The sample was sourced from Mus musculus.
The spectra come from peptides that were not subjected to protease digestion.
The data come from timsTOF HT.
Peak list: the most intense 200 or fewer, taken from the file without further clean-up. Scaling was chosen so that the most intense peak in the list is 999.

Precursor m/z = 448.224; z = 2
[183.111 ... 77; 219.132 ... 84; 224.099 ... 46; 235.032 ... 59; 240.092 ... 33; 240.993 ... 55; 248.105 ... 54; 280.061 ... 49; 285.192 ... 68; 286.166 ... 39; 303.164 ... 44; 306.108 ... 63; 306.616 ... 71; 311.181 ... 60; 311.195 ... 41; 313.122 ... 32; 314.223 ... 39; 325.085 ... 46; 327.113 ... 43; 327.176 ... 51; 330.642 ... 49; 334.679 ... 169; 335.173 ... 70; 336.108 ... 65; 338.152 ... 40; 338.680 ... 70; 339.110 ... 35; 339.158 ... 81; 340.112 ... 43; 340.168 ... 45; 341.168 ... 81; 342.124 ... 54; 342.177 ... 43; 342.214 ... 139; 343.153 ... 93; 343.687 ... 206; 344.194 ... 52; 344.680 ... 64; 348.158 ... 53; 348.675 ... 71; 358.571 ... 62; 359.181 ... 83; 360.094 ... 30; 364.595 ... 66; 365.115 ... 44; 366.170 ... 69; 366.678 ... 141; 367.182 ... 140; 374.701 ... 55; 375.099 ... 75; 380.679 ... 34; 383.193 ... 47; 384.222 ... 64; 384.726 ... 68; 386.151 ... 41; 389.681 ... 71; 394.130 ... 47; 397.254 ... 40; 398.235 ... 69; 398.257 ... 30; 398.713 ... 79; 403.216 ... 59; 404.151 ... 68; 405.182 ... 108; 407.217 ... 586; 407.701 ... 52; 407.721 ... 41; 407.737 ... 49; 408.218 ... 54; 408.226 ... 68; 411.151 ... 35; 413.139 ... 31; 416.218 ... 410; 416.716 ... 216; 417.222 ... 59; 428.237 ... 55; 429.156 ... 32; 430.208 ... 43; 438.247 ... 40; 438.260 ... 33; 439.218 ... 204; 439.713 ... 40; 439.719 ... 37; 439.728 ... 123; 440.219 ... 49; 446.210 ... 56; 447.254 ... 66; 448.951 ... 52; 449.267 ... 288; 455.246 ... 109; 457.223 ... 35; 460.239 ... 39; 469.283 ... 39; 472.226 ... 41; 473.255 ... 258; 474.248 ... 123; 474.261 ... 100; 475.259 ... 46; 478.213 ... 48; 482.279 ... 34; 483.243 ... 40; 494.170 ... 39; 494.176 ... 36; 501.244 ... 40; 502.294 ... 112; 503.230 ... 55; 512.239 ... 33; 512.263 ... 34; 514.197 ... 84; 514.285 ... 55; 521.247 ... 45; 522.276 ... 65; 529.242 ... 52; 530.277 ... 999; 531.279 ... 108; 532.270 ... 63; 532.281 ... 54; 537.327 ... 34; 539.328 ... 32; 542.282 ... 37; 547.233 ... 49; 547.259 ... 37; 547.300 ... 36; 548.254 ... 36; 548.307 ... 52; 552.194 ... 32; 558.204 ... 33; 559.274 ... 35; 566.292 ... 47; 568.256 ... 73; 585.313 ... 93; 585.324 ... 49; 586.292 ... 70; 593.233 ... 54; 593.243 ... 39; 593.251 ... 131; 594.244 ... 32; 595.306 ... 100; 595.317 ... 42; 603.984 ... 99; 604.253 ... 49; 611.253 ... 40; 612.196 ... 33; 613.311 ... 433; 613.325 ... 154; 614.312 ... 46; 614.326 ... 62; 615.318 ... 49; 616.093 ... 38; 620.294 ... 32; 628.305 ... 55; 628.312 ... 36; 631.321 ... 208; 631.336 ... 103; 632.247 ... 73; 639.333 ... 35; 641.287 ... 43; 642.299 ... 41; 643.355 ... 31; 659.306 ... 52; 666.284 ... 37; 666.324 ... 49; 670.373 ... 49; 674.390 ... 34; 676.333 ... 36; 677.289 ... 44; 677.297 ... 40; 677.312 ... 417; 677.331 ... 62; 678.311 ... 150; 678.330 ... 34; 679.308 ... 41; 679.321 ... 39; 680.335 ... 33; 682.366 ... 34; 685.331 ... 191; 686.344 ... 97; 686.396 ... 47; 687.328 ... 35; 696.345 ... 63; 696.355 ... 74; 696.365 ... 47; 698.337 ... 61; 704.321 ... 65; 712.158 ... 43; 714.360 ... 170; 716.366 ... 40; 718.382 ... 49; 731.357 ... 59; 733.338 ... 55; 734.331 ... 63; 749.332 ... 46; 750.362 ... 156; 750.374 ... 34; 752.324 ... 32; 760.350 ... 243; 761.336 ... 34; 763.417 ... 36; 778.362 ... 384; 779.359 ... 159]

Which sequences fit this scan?
KGVGMGM[Oxidation]TV [firm]

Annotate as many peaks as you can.
219.132 y2, 366.170 y3, 611.253 y6, 285.192 b3, 342.214 b4, 473.255 b5, 530.277 b6, 677.312 b7, 339.158 b7(2+), 778.362 b8, 389.681 b8(2+), 348.158 y3-H2O, 405.182 y4-H2O, 547.259 y6-CH4SO, 593.243 y6-H2O, 749.332 y8-H2O, 455.246 b5-H2O, 512.263 b6-H2O, 613.311 b7-CH4SO, 659.306 b7-H2O, 330.642 b7-NH3(2+), 714.360 b8-CH4SO, 760.350 b8-H2O, 761.336 b8-NH3, 380.679 b8-H2O(2+), 750.362 a8, 439.218 precursor-H2O(2+), 439.713 precursor-NH3(2+), 439.719 precursor-H2O(2+) 13C, 474.261 b5 13C, 531.279 b6 13C, 532.281 b6 13C2, 614.312 b7-CH4SO 13C, 678.311 b7 13C, 679.321 b7 13C2, 779.359 b8 13C

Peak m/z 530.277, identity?
m/z 530.277 is due to b6, that is, the first 6 residues (KGVGMG), charge 1+.

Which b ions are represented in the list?
b3, b4, b5, b6, b7 and b8.

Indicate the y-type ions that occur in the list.
y2, y3 and y6.

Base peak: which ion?
m/z 530.277 is due to b6, that is, the first 6 residues (KGVGMG), charge 1+.